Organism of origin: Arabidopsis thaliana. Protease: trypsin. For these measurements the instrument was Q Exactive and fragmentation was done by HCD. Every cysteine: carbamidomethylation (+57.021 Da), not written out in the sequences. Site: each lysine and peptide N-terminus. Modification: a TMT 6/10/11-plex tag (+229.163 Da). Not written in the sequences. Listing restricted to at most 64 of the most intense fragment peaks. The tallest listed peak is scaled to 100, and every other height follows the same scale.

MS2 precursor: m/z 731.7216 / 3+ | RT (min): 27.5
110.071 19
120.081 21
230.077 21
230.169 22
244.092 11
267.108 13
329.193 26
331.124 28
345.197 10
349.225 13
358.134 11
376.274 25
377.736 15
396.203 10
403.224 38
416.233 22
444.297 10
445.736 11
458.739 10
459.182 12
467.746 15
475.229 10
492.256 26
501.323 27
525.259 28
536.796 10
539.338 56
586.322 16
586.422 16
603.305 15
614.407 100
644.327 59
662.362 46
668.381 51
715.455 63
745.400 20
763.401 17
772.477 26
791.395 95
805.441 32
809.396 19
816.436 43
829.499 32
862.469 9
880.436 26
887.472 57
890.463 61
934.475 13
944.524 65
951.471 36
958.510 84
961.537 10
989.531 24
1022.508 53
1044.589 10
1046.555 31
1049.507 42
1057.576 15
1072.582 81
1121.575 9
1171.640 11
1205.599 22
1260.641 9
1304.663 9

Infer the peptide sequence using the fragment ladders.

Precursor at m/z 731.7216 and 3+, hence neutral mass 2192.143 Da.

The y-ion series, read from the C-terminus, with a start of 19.018 (water plus a proton):
y(n) 329.193: +310.175 = an unresolved gap
y(n) 492.256: +163.063 = Y
y(n) 662.362: +170.106 = a gap that fits A + V, or G + L/I (order open)
y(n) 809.396: +147.034 = M(+15.99)
y(n) 880.436: +71.040 = A
y(n) 951.471: +71.035 = A
y(n) 1022.508: +71.037 = A
y(n) 1121.575: +99.067 = V
Mass difference, last y ion to MH+: 1071.58 = an unresolved gap

The b ions, taken from the N-terminus, build up from a proton (1.007):
b2 444.297: +443.290 = a gap that fits L/I + T, after taking off the terminal +229.16 (order open)
b3 501.323: +57.026 = G
b4 614.407: +113.084 = L/I
b5 715.455: +101.048 = T
b6 772.477: +57.022 = G
b7 829.499: +57.022 = G
b8 944.524: +115.025 = D
b9 1072.582: +128.058 = Q

The steps fix (443.290 Da)GLTGGDQVAAAM[+15.9949](170.106 Da)Y(310.175 Da), where a mass stands for residues that they leave open. L = Leu or Ile.

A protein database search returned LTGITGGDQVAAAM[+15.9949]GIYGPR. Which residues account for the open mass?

[+229.1629]-LT weighs 443.295, for the gap of 443.290.
GI weighs 170.106, for the gap of 170.106.
GPR weighs 310.175, for the gap of 310.175.
The peptide's calculated mass is 2192.146 Da.

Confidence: 0.99
Peak identities:
230.077: internal GGD
230.169: whole tag
329.193: y3
331.124: internal TGGD
358.134: internal GGDQ
444.297: b2
475.229: y4-NH3
492.256: y4
501.323: b3
614.407: b4
662.362: y6
715.455: b5
745.400: y7-CH4SO
772.477: b6
809.396: y7
816.436: y8-CH4SO
829.499: b7
880.436: y8
887.472: y9-CH4SO
944.524: b8
951.471: y9
958.510: y10-CH4SO
1022.508: y10
1044.589: a9
1057.576: y11-CH4SO
1072.582: b9
1121.575: y11